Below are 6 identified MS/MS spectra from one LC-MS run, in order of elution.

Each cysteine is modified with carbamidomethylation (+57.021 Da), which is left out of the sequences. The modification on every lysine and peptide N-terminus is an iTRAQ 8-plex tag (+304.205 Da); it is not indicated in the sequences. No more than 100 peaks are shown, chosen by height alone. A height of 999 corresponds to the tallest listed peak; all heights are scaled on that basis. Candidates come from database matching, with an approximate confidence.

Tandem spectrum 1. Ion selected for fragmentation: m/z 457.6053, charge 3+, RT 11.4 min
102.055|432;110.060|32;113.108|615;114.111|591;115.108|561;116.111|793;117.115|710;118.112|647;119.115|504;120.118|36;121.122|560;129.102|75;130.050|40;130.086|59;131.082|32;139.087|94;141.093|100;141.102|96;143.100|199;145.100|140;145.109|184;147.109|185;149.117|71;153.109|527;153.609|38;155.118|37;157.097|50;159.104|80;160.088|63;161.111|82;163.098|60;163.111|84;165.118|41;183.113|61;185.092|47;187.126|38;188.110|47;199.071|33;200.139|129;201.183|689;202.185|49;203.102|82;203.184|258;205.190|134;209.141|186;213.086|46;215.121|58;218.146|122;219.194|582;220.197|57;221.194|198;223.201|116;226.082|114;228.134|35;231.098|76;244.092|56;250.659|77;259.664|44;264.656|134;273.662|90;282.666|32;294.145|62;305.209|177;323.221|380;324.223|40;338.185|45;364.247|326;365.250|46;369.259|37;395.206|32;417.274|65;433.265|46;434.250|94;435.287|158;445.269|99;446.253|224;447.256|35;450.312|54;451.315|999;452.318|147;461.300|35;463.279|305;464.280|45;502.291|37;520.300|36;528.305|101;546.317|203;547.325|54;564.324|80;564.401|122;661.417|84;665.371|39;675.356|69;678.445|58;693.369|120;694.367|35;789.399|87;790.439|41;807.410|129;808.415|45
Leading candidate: SATENLK, very likely
Labelled peaks:
451.315  y1
116.111  reporter ion
117.115  reporter ion
118.112  reporter ion
113.108  reporter ion
114.111  reporter ion
115.108  reporter ion
121.122  reporter ion
119.115  reporter ion
102.055  imm. E
364.247  a1
463.279  b2
446.253  y5-NH3++
546.317  b3-H2O
305.209  whole tag
435.287  a2
452.318  y1 M+1
807.410  b5
564.401  y2
693.369  b4
445.269  b2-H2O
789.399  b5-H2O
661.417  y3-NH3
564.324  b3
675.356  b4-H2O
678.445  y3
547.325  b3-H2O M+1
365.250  a1 M+1
808.415  b5 M+1
464.280  b2 M+1
665.371  a4
120.118  reporter ion
694.367  b4 M+1

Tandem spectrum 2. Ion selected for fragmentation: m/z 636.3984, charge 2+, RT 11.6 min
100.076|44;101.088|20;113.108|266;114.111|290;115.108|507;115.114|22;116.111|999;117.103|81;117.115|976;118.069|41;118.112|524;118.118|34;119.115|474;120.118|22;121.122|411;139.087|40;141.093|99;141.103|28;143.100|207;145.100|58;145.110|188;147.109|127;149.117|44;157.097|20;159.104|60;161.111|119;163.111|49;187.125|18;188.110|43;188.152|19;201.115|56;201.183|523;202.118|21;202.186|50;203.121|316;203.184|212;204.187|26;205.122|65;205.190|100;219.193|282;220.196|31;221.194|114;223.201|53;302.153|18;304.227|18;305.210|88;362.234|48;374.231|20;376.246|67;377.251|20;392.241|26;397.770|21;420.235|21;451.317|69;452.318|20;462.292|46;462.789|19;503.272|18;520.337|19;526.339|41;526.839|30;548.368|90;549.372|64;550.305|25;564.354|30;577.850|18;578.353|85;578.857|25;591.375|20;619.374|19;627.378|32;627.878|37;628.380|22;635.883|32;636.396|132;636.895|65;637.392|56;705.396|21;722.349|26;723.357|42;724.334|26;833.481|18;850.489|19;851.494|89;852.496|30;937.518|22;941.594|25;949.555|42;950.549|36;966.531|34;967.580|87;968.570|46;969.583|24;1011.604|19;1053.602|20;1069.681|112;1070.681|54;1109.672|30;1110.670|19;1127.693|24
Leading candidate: SSALASK, very likely
Labelled peaks:
116.111  reporter ion
117.115  reporter ion
118.112  reporter ion
115.108  reporter ion
119.115  reporter ion
121.122  reporter ion
114.111  reporter ion
113.108  reporter ion
305.210  whole tag
117.103  reporter ion
451.317  y1
627.878  prec-NH3++
118.118  reporter ion
627.378  prec-H2O++
392.241  b1
550.305  b3
115.114  reporter ion
628.380  prec-NH3++ M+1
120.118  reporter ion
452.318  y1 M+1
591.375  y3-H2O
520.337  y2-H2O

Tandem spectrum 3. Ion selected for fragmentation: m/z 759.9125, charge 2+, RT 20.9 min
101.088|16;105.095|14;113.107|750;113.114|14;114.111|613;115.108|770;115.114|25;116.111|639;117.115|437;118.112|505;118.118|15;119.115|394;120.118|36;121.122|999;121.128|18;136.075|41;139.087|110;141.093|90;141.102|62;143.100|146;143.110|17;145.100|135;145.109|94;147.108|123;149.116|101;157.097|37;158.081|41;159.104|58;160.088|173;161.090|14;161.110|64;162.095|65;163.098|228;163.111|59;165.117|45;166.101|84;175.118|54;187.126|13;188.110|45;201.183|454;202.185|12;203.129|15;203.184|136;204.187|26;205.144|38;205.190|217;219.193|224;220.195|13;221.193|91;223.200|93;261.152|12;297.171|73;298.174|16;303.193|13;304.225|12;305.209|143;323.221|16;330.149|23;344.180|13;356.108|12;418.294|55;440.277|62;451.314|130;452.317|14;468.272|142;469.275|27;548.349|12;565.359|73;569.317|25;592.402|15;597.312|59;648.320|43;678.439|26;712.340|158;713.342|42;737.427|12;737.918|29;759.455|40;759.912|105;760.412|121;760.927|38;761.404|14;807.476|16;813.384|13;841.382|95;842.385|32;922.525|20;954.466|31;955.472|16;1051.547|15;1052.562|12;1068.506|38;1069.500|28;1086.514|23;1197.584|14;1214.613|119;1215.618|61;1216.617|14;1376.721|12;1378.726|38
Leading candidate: YEDEINK, near certain
Labelled peaks:
121.122  reporter ion
115.108  reporter ion
113.107  reporter ion
116.111  reporter ion
114.111  reporter ion
118.112  reporter ion
117.115  reporter ion
119.115  reporter ion
712.340  b3
305.209  whole tag
468.272  b1
451.314  y1
760.412  prec++ M+1
759.912  prec++
841.382  b4
565.359  y2
440.277  a1
597.312  b2
713.342  b3 M+1
136.075  imm. Y
1068.506  b6
120.118  reporter ion
842.385  b4 M+1
954.466  b5
1069.500  b6 M+1
469.275  b1 M+1
678.439  y3
115.114  reporter ion
569.317  a2
807.476  y4
955.472  b5 M+1
118.118  reporter ion
1051.547  y6
452.317  y1 M+1
113.114  reporter ion
813.384  a4

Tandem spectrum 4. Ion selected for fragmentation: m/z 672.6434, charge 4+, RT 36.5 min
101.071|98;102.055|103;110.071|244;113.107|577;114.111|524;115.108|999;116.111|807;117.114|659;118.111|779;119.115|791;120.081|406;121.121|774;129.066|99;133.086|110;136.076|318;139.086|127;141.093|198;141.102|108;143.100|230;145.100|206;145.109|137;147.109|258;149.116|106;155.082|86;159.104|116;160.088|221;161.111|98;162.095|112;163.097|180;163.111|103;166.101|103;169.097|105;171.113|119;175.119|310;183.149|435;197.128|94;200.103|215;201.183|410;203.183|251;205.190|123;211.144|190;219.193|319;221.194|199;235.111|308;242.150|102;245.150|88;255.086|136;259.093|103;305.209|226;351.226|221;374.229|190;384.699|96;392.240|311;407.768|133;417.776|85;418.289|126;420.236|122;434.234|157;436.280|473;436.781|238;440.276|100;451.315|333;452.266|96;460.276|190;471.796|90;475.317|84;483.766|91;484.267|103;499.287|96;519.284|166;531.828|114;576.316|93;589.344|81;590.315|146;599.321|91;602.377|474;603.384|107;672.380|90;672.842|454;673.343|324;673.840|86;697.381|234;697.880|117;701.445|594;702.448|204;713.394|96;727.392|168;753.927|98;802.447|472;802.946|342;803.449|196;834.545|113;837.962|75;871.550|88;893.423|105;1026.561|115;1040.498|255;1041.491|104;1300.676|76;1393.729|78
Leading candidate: SPLVIGAAAPLSEDIDNIKR, near certain
Labelled peaks:
115.108  reporter ion
116.111  reporter ion
119.115  reporter ion
118.111  reporter ion
121.121  reporter ion
117.114  reporter ion
701.445  b4
113.107  reporter ion
114.111  reporter ion
602.377  b3
802.447  y11++
802.946  y11++ M+1
392.240  b1
175.119  y1
697.381  y9++
305.209  whole tag
200.103  int GAA
702.448  b4 M+1
803.449  y11++ M+2
697.880  y9++ M+1
531.828  y6++
834.545  y4
603.384  b3 M+1
102.055  imm. E
242.150  int IGA
753.927  y10++
871.550  b6
417.776  y4++
589.344  y7++
1393.729  y9
837.962  y12++

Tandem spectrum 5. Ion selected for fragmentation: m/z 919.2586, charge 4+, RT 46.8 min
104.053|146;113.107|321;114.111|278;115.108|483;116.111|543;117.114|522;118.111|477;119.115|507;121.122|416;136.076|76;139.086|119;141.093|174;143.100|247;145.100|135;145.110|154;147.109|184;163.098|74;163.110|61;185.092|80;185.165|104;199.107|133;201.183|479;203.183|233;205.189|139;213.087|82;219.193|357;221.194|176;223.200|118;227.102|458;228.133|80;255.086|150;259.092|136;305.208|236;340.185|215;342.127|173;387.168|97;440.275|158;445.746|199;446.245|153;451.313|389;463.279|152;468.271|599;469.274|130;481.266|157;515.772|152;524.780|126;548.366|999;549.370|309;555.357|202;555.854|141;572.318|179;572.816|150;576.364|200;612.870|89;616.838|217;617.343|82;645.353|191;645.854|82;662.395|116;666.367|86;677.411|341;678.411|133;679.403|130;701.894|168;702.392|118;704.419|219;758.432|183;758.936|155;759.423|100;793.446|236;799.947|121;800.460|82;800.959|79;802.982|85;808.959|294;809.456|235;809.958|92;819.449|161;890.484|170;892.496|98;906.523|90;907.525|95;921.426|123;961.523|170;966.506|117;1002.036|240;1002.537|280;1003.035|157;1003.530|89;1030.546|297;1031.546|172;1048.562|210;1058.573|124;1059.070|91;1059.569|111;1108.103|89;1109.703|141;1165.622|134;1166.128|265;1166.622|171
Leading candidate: SALQNAASIAGM[Oxidation]VLTTECIVVDKPEK, very likely
Labelled peaks:
548.366  a3
116.111  reporter ion
117.114  reporter ion
119.115  reporter ion
115.108  reporter ion
118.111  reporter ion
121.122  reporter ion
451.313  y1
677.411  y3
113.107  reporter ion
549.370  a3 M+1
1030.546  b8-NH3
114.111  reporter ion
305.208  whole tag
704.419  b4
555.357  y4++
576.364  b3
1031.546  b8-NH3 M+1
463.279  b2
104.053  imm. M
555.854  y4++ M+1
1109.703  y4
678.411  y3 M+1
662.395  y6++
612.870  y5++
800.460  b5-H2O

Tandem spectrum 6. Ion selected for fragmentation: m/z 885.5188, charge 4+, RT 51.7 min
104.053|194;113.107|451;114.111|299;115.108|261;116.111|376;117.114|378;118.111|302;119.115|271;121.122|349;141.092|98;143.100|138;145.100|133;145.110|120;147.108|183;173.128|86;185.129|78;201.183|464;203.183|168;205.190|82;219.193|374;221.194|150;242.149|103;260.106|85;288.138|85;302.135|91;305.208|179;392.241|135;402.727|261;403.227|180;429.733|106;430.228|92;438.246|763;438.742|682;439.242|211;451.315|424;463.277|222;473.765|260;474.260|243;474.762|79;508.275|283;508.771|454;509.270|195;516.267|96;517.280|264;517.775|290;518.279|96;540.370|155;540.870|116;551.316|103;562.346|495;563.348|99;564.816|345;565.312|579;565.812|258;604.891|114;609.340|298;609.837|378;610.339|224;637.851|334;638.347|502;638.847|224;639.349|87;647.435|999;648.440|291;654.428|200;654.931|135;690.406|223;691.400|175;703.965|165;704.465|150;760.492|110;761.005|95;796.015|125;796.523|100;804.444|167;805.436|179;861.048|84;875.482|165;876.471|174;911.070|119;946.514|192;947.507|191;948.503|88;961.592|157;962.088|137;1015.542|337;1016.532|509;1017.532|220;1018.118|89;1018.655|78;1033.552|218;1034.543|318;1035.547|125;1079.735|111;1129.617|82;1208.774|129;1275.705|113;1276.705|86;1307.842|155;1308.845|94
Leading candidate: SAVQNAASIAGMVLTTEALVVEKPVK, near certain
Labelled peaks:
647.435  y3
1016.532  b8-NH3
562.346  b3
113.107  reporter ion
451.315  y1
117.114  reporter ion
116.111  reporter ion
121.122  reporter ion
1015.542  b8-H2O
118.111  reporter ion
114.111  reporter ion
648.440  y3 M+1
119.115  reporter ion
115.108  reporter ion
690.406  b4
463.277  b2
1017.532  b8-NH3 M+1
1033.552  b8
654.428  y6++
104.053  imm. M
946.514  b7
305.208  whole tag
804.444  b5
875.482  b6
703.965  y7++
961.592  y12++
540.370  y4++
1307.842  y6
704.465  y7++ M+1
962.088  y12++ M+1
392.241  b1
654.931  y6++ M+1
1208.774  y5
796.015  y9++
911.070  y11++
540.870  y4++ M+1
604.891  y5++
1079.735  y4
760.492  y8++
242.149  int IAG
796.523  y9++ M+1
563.348  b3 M+1
1308.845  y6 M+1
302.135  int TEA
1018.118  y13++
288.138  int GMV
260.106  int AGM
1129.617  b9-NH3

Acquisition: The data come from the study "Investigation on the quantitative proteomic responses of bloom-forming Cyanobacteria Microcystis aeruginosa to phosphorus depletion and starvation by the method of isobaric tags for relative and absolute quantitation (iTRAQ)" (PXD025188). The sample derives from Microcystis aeruginosa. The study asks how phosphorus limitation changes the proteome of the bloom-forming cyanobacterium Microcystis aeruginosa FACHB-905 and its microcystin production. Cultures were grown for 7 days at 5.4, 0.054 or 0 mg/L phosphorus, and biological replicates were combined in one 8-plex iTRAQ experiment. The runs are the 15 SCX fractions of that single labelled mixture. Experimental condition: strain: FACHB-905; material: cells; medium: BG-11 with varied phosphorus; time: 7 days; mixed conditions: phosphorus 5.4 mg/L (2 replicates), 0.054 mg/L (3 replicates), 0 mg/L (3 replicates); fraction: SCX fraction 9. Proteolysis was carried out with trypsin. MS instrument: Q Exactive HF | fragmentation: HCD.